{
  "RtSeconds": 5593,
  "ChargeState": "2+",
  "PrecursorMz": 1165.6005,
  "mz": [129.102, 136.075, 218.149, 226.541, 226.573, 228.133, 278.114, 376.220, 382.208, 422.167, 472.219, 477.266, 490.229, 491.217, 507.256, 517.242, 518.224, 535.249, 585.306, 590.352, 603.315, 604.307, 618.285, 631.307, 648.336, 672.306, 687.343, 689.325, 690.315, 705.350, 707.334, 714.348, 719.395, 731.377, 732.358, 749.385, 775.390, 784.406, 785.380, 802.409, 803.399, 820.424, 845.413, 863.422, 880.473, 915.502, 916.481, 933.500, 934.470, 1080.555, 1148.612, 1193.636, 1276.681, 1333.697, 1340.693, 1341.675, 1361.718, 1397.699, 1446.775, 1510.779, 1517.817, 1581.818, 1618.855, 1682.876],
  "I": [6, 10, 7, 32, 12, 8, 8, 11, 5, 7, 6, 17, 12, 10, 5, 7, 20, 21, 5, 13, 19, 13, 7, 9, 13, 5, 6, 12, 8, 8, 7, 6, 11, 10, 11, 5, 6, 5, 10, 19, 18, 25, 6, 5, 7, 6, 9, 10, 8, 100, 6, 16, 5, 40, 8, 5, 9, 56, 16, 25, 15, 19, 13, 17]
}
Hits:
1. IGSYNLTAIGM[+15.9949]IPYTEITSAAK (very strong, 99%)
Modified residues: oxidation on M11; Theoretical neutral mass: 2329.1875 Da; Bonds covered: 14 of 21; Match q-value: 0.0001; Source protein: Methyl-accepting chemotaxis protein (Ferpe_0367, H9UAG4); Observed mass: 2329.186 Da
Matched peaks:
* 218.149 = y(2)+
* 376.220 = y(4)+
* 477.266 = y(5)+
* 590.352 = y(6)+
* 719.395 = y(7)+
* 1080.555 = y(10)+
* 1193.636 = y(11)+
* 1340.693 = y(12)+
* 1397.699 = y(13)+
* 1581.818 = y(15)+
* 1682.876 = y(16)+
* 535.249 = b(5)+
* 648.336 = b(6)+
* 749.385 = b(7)+
* 820.424 = b(8)+
* 933.500 = b(9)+
* 1510.779 = b(14)+
* 129.102 = y(1)-H2O+
* 1276.681 = y(12)-CH4SO+
* 1333.697 = y(13)-CH4SO+
* 1517.817 = y(15)-CH4SO+
* 517.242 = b(5)-H2O+
* 518.224 = b(5)-NH3+
* 631.307 = b(6)-NH3+
* 731.377 = b(7)-H2O+
* 732.358 = b(7)-NH3+
* 802.409 = b(8)-H2O+
* 803.399 = b(8)-NH3+
* 915.502 = b(9)-H2O+
* 916.481 = b(9)-NH3+
* 507.256 = a(5)+
* 228.133 = NL internal
* 278.114 = YN internal
* 422.167 = GSYN internal
* 491.217 = PYTE internal
* 705.350 = PYTEIT internal
* 136.075 = imm. Y

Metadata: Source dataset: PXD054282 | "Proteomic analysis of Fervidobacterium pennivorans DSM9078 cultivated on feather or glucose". The sample material stems from Fervidobacterium pennivorans DSM 9078. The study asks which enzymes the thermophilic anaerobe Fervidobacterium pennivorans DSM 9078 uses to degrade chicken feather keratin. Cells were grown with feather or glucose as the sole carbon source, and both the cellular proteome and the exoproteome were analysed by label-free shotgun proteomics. Recorded for this sample: strain: DSM 9078; genome: CP003260. Protease for the digest: trypsin. Source instrument: Orbitrap Exploris 480.